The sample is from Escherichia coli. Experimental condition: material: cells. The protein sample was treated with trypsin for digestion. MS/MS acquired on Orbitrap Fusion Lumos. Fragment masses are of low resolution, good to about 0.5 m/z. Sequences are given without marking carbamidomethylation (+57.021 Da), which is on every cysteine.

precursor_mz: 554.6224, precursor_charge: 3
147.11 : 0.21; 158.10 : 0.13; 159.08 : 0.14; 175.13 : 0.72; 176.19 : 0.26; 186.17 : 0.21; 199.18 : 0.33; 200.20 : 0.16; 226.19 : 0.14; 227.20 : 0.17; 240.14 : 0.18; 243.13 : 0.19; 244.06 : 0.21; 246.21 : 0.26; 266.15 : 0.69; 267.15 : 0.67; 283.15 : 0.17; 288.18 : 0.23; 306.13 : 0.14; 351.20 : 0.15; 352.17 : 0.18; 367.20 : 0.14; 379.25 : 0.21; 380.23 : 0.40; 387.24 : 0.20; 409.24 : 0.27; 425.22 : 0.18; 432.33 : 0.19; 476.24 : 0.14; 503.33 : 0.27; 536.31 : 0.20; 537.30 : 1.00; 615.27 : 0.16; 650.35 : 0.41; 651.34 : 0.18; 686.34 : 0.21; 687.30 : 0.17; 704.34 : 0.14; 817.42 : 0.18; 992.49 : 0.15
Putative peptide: GKKDDAAYYFASVVK
Certainty: secure
Modifications: none | Theoretical neutral mass: 1660.8461 Da | Matched intensity: 25% | Bonds covered: 9 of 14 | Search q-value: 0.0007 | Protein's organism: Escherichia coli | Measured neutral mass: 1660.845 Da | Order taken from the database: G1-K2, K3-A6, S12-V13
What each peak is: 147.11 is y1; 158.10 is a2; 186.17 is b2; 246.21 is y2; 387.24 is b10+++; 425.22 is b8++; 432.33 is y4; 503.33 is y5; 615.27 is b6; 650.35 is y6; 651.34 is y6 M+1; 686.34 is b7